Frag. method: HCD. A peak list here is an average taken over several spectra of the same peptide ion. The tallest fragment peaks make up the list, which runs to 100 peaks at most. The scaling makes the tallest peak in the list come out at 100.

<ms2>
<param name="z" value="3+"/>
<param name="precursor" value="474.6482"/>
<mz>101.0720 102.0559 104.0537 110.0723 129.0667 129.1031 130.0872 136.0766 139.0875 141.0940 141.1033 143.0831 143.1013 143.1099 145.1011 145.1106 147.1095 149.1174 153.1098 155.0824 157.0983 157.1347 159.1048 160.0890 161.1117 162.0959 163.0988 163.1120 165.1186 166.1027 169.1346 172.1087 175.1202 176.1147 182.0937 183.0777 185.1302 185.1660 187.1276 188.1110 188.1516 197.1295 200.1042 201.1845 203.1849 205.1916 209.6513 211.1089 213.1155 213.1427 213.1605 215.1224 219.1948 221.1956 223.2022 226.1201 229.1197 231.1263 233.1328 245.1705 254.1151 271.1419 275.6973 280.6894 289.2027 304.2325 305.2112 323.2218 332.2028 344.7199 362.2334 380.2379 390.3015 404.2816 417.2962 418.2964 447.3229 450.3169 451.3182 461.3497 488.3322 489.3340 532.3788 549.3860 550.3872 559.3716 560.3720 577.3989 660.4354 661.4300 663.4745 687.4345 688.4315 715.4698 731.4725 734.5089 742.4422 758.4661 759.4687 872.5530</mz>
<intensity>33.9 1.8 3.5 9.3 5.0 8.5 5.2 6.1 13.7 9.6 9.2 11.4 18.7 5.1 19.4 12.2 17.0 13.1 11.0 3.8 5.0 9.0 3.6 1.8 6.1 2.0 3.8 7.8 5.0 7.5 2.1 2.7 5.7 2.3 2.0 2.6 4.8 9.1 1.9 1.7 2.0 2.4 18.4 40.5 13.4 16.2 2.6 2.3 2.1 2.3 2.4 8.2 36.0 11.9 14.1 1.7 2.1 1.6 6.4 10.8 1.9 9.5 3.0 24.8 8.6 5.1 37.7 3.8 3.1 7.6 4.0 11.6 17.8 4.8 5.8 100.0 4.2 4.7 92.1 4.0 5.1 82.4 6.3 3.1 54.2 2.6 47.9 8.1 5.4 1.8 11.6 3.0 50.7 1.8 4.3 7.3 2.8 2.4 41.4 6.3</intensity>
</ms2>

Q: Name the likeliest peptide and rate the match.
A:
* [iTRAQ8plex]-IAAQALVK[iTRAQ8plex] (very high)

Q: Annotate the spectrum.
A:
y_1: 451.3182
y_2: 550.3872
y_2++: 275.6973
y_3: 663.4745
y_4: 734.5089
b_1: 418.2964
b_2: 489.3340
b_3: 560.3720
b_4: 688.4315
b_5: 759.4687
b_6: 872.5530
b_5-NH3: 742.4422
a_1: 390.3015
a_3: 532.3788
a_4: 660.4354
a_5: 731.4725
internal-AA: 143.0831
internal-AL-CO: 157.1347
internal-AQ-CO: 172.1087
internal-AL: 185.1302
internal-LV-CO: 185.1660
internal-AQ: 200.1042
internal-LV: 213.1605
internal-AAQ: 271.1419
Q immonium: 101.0720
whole tag: 305.2112
a_4 M+1: 661.4300

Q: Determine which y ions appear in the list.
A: y1, y2, y3 and y4.

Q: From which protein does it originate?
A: Soluble pyridine nucleotide transhydrogenase (sthA, P27306), residues 328 to 335.

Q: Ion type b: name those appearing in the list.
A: b1, b2, b3, b4, b5 and b6.

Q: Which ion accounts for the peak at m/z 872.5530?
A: m/z 872.5530 is b_6: the first 6 residues (IAAQAL), charge 1+.